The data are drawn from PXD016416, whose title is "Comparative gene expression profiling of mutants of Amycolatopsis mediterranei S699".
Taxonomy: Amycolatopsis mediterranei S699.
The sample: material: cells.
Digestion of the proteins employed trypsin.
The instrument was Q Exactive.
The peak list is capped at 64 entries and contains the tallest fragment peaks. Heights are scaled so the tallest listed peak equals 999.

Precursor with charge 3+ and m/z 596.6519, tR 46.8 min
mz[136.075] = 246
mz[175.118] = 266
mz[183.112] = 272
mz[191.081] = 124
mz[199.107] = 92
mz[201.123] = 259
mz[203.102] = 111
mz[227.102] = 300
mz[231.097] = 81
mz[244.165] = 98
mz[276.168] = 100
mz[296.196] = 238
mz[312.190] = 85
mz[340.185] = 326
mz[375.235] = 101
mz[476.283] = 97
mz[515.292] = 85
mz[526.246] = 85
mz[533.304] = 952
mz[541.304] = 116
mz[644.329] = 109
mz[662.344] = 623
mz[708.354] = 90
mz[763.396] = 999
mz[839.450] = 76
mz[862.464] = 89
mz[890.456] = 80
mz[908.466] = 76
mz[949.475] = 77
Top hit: VTLPELGESVTEGTVTR
Certainty: high, 99%
Lower-ranked matches: none found
Elemental formula: C76H130N20O29
Monoisotopic mass: 1786.9313 Da
Backbone bonds with an ion: 10 of 16
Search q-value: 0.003
From protein: Dihydrolipoamide acetyltransferase component of pyruvate dehydrogenase complex (RAM_11045, A0A9R0NU52)
Precursor neutral mass: 1786.934 Da
Peak identities: 763.396 [y7], 533.304 [y5], 662.344 [y6], 340.185 [int(LPE)], 227.102 [int(PE)], 183.112 [b2-18], 175.118 [y1], 201.123 [b2], 296.196 [b3-18], 203.102 [int(TE-28)], 644.329 [y6-18], 375.235 [y3], 276.168 [y2], 476.283 [y4], 199.107 [int(PE-28)], 862.464 [y8], 312.190 [int(TLP)], 515.292 [y5-18], 231.097 [int(TE)], 839.450 [b8], 908.466 [b9-18]